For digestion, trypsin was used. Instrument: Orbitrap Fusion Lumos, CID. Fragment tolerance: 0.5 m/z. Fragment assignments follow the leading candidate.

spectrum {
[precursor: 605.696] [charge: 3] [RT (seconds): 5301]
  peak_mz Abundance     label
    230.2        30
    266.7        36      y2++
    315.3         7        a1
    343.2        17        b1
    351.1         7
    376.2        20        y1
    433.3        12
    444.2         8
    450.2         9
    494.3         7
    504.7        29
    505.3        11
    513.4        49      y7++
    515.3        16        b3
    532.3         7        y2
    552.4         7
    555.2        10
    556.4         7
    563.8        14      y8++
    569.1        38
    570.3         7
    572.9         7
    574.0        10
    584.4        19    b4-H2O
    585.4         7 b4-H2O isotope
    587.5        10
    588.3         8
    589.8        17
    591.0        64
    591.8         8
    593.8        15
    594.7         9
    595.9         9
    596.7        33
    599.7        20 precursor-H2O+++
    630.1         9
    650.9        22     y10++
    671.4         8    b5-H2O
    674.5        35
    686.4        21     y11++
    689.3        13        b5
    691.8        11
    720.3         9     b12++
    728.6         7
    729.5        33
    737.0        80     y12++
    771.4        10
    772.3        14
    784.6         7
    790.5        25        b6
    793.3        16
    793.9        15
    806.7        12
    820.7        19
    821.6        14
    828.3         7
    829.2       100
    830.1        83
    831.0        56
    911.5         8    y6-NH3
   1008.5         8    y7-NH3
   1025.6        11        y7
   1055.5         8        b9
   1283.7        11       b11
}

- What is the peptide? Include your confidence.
  [TMT6plex]-LTASSTPPALDRK[TMT6plex], high

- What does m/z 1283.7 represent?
  m/z 1283.7 is b11: the first 11 residues (LTASSTPPALD), charge 1+.

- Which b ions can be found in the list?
  b1, b3, b5, b6, b9, b11 and b12.

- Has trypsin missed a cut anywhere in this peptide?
  After R12; 1 in total.